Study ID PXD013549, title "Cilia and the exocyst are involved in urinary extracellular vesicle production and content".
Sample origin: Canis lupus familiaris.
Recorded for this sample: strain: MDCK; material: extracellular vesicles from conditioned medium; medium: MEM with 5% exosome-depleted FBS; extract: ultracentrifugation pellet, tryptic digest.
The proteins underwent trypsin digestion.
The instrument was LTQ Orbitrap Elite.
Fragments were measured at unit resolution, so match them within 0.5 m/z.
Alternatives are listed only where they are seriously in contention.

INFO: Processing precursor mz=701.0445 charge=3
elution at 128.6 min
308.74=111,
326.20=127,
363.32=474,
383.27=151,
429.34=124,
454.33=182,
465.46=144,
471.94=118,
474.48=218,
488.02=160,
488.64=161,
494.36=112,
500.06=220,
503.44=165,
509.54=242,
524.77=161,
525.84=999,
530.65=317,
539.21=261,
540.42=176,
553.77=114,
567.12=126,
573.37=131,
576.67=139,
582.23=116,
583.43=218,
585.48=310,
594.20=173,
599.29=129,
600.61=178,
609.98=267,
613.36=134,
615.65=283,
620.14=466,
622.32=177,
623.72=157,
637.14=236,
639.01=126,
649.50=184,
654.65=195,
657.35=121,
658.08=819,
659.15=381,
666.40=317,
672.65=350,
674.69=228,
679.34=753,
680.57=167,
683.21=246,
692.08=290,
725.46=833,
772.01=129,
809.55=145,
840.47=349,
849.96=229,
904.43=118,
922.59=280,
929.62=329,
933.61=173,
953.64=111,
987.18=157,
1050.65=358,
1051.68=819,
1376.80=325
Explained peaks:
mz,ion
363.32,y7^2
429.34,y4
525.84,y10^2
620.14,y17^3
658.08,y18^3
679.34,b6-17
725.46,y7
772.01,y14^2
809.55,b7
840.47,y8
922.59,b8
929.62,y17^2
953.64,y9
1050.65,y10
1051.68,b9
1376.80,b12
Interpretation: [Acetyl]-SNPFAHLIEPLDPAQPGKK
ID confidence: firm
Formula: C96H149N25O28
Precursor error: +5.4 ppm
Bonds covered: 10 of 18
Precursor neutral mass: 2100.112 Da
Order not shown by the fragments: P3-A5, H6-L7, P13-Q15, P16-K19